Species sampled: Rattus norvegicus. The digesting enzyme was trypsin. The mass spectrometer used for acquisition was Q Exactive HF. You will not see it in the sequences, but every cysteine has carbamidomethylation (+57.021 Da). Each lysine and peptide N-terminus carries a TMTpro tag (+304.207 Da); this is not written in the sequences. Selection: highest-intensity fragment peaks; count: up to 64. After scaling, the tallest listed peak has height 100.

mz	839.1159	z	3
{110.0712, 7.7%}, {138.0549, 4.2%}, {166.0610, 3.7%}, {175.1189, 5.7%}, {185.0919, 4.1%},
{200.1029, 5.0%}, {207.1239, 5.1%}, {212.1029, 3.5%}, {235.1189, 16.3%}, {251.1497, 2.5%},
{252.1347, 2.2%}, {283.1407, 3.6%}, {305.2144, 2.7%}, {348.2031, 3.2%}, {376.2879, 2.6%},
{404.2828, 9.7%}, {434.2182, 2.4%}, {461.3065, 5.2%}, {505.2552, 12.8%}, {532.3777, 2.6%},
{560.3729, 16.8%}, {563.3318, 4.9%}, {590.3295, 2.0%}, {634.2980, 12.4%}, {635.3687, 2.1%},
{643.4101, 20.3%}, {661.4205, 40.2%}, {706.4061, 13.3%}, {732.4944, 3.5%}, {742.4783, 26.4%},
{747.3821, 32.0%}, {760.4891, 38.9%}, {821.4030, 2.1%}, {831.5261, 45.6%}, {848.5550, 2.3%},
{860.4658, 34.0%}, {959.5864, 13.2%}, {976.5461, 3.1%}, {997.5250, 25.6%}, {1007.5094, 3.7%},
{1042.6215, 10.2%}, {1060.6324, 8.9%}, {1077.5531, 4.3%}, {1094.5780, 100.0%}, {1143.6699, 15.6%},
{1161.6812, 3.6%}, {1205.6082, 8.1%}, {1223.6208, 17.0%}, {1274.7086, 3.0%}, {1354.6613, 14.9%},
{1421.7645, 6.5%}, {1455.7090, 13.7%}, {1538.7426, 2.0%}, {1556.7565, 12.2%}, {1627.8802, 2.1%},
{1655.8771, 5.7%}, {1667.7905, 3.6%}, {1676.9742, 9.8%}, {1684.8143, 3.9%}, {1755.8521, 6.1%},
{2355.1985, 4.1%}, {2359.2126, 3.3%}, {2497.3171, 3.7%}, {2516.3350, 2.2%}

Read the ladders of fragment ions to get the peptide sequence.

Given a precursor m/z of 839.1159 and a charge of 3+, the neutral mass equals 2514.326 Da.

y series read C-terminus first; origin at water plus a proton (19.018):
y1 175.1189: +156.1011 = R
y3 434.2182: +259.0993 = a gap that fits C(+57.02) + V, or M + Q (order open)
y4 505.2552: +71.0370 = A
y5 634.2980: +129.0428 = E
y6 747.3821: +113.0841 = L/I
y7 860.4658: +113.0837 = L/I
y8 997.5250: +137.0592 = H
y9 1094.5780: +97.0530 = P
y10 1223.6208: +129.0428 = E
y11 1354.6613: +131.0405 = M
y12 1455.7090: +101.0477 = T
y13 1556.7565: +101.0475 = T
y14 1684.8143: +128.0578 = Q
y15 1755.8521: +71.0378 = A
From the last y ion to the whole peptide (MH+): 759.48 = an open gap

The b series goes from the N-terminus, and its starting value is a proton (1.007):
b1 404.2828: +403.2755 = V with the terminal +304.21
b2 461.3065: +57.0237 = G
b3 560.3729: +99.0664 = V
b4 661.4205: +101.0476 = T
b5 760.4891: +99.0686 = V
b6 831.5261: +71.0370 = A
b7 959.5864: +128.0603 = Q
b8 1060.6324: +101.0460 = T
b9 1161.6812: +101.0488 = T
b11 1421.7645: +260.0833 = a gap that fits E + M (order open)
b13 1655.8771: +234.1126 = a gap that fits A + Y, or F + S, or H + P (order open)

Together the steps give VGVTVAQTTMEPHLLEA<259.0993>R, with each open stretch written as its mass. I and L are not distinguished.

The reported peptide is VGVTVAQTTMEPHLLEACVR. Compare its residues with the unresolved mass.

- C[Carbamidomethyl]V: calculated 259.099, observed 259.0993
The whole peptide comes to 2514.326 Da, against 2514.326 measured.

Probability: 0.99
Ions assigned:
| m/z | ion |
|---|---|
| 110.07 | immonium H |
| 175.12 | y1 |
| 200.10 | internal AQ |
| 207.12 | internal PH-CO |
| 235.12 | internal PH |
| 251.15 | internal HL |
| 305.21 | whole tag |
| 348.20 | internal PHL |
| 376.29 | a1 |
| 404.28 | b1 |
| 434.22 | y3 |
| 461.31 | b2 |
| 505.26 | y4 |
| 532.38 | a3 |
| 560.37 | b3 |
| 590.33 | internal PHLLE |
| 634.30 | y5 |
| 643.41 | b4-H2O |
| 661.42 | b4 |
| 732.49 | a5 |
| 742.48 | b5-H2O |
| 747.38 | y6 |
| 760.49 | b5 |
| 831.53 | b6 |
| 860.47 | y7 |
| 959.59 | b7 |
| 997.53 | y8 |
| 1042.62 | b8-H2O |
| 1060.63 | b8 |
| 1077.55 | y9-NH3 |
| 1094.58 | y9 |
| 1143.67 | b9-H2O |
| 1161.68 | b9 |
| 1205.61 | y10-H2O |
| 1223.62 | y10 |
| 1274.71 | b10-H2O |
| 1354.66 | y11 |
| 1421.76 | b11 |
| 1455.71 | y12 |
| 1538.74 | y13-H2O |
| 1556.76 | y13 |
| 1627.88 | a13 |
| 1655.88 | b13 |
| 1667.79 | y14-NH3 |
| 1684.81 | y14 |
| 1755.85 | y15 |